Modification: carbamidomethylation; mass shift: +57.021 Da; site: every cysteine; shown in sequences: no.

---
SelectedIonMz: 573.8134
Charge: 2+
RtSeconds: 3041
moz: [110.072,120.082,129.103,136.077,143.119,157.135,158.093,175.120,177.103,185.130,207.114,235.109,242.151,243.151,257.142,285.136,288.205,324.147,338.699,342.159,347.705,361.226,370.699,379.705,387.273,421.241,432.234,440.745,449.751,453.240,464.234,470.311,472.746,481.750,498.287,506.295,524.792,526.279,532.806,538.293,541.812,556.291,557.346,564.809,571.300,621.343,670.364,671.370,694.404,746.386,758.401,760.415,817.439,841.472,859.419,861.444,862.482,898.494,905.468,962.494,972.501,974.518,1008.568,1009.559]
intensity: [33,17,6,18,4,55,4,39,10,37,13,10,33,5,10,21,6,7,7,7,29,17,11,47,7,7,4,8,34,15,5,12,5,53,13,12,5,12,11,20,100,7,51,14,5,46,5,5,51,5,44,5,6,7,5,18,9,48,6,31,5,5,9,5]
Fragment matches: 541.812 = precursor-CH4SO++ | 157.135 = a2 | 481.750 = y8++ | 557.346 = y5-CH4SO | 694.404 = y6-CH4SO | 898.494 = y8-CH4SO | 379.705 = y6++ | 621.343 = y5 | 758.401 = y6 | 175.120 = y1 | 185.130 = b2 | 449.751 = y8-CH4SO++ | 110.072 = immonium H | 242.151 = b3 | 962.494 = y8 | 347.705 = y6-CH4SO++ | 285.136 = int FH | 538.293 = y9++ | 120.082 = immonium F | 453.240 = y7++ | 564.809 = precursor-H2O++ | 498.287 = a5 | 506.295 = y9-CH4SO++ | 470.311 = y4-CH4SO | 526.279 = b5 | 370.699 = y6-H2O++ | 257.142 = int FH-CO | 342.159 = int GFH | 841.472 = y7-CH4SO | 387.273 = y3 | 421.241 = y7-CH4SO++ | 288.205 = y2 | 905.468 = y7 | 472.746 = y8-H2O++ | 972.501 = b9 | 859.419 = b8 | 158.093 = y1-NH3
Plausible peptides:
- ALGFHSM[+15.9949]VIR (0.99)
Elemental formula: C51H83N15O13S | Theoretical neutral mass: 1145.6015 Da | Explained intensity: 82% | Protein: Solute carrier organic anion transporter family member 1B1 (SLCO1B1, Q9Y6L6) | Taxon: Homo sapiens

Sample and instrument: Sample source (organism): Homo sapiens. The experiment used HCD for fragmentation.